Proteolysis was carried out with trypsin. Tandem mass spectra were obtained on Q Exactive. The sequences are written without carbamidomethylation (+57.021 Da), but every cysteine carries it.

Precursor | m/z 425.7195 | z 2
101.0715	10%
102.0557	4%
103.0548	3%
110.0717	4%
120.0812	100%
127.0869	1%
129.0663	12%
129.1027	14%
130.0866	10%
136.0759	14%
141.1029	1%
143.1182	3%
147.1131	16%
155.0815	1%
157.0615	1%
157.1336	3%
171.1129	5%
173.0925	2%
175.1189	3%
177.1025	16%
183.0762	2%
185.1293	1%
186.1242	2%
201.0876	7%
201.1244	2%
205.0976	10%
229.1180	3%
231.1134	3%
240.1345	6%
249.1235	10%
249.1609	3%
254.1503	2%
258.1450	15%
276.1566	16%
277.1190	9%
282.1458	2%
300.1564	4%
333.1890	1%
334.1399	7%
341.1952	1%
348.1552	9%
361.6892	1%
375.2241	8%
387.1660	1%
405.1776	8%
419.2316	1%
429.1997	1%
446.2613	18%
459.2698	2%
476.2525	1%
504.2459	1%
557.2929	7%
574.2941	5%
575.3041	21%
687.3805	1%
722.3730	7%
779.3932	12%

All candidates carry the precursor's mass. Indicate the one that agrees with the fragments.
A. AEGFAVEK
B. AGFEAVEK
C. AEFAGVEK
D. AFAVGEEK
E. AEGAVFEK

AGFEAVEK (B). Per candidate, the matched b and y ions number 7 for A, 10 for B, 6 for C, 3 for D and 4 for E.

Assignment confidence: 0.99
Fragment ions: 147.1131 = y1 +K | 276.1566 = y2 +E | 375.2241 = y3 +V | 446.2613 = y4 +A | 575.3041 = y5 +E | 722.3730 = y6 +F | 361.6892 = y6²⁺ | 779.3932 = y7 +G | 129.0663 = b2 +AG | 405.1776 = b4 +FE | 129.1027 = y1-H2O | 130.0866 = y1-NH3 | 258.1450 = y2-H2O | 557.2929 = y5-H2O | 387.1660 = b4-H2O | 101.0715 = a2 | 143.1182 = internal AV-CO | 171.1129 = internal AV | 173.0925 = internal EA-CO | 177.1025 = internal GF-CO | 183.0762 = internal EA-H2O | 201.0876 = internal EA | 201.1244 = internal VE-CO | 205.0976 = internal GF | 229.1180 = internal VE | 249.1235 = internal FE-CO | 277.1190 = internal FE | 282.1458 = internal EAV-H2O | 300.1564 = internal EAV | 334.1399 = internal GFE | 348.1552 = internal FEA | 429.1997 = internal EAVE | 102.0557 = imm. E | 120.0812 = imm. F